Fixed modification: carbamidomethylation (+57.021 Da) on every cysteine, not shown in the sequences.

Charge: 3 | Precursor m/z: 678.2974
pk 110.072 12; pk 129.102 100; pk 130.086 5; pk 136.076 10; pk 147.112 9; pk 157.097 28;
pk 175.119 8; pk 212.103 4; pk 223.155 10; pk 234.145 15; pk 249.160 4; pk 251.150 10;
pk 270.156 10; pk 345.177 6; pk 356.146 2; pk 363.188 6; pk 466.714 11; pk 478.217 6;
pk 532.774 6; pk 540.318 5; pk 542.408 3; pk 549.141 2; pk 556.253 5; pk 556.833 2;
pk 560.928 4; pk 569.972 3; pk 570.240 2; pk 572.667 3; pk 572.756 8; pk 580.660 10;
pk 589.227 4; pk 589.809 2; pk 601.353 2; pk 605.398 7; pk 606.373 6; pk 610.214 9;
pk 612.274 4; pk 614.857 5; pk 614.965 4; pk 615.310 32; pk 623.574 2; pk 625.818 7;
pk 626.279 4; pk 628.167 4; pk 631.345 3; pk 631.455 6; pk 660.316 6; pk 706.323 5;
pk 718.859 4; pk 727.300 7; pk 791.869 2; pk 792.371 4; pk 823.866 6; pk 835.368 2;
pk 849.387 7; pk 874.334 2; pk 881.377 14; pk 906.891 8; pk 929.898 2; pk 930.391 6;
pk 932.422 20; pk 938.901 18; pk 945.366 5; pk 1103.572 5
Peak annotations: y1 +K (147.112), y2 +S (234.145), y3 +E (363.188), y4 +D (478.217), y6 +EV (706.323), y7 +E (835.368), y8 +P (932.422), y8^2 (466.714), y15^2 (823.866), y16^2 +N[Deamidated] (881.377), y17^2 +D (938.901), b2 +GV (157.097), y1-NH3 (130.086), y3-H2O (345.177), y15-CH4SO^2 (791.869), y16-CH4SO^2 (849.387), y17-H2O^2 (929.898), y17-NH3^2 (930.391), a2 (129.102), int. PEE (356.146), int. PEEVD (570.240), y15-CH4SO^2 13C (792.371)
Top candidate: GVDN[Deamidated]GRAPDM[Oxidation]APEEVDESK
Probability: 98%
Alternative assignments: none found
Molecular formula: C81H129N23O36S | Mass error: +0.6 ppm | From protein: Neurabin-2 (Ppp1r9b, Q6R891) | Residues: 365-383 | Organism: Mus musculus | Order not fixed by the main ion series: G1-V2, G5-A11, E14-V15

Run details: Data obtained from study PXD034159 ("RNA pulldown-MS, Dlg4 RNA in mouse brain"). The sample was obtained from Mus musculus. The sample: material: brain lysate; extract: RNA pulldown eluate (biotin elution). Cleavage enzyme: trypsin. Instrument: Q Exactive HF.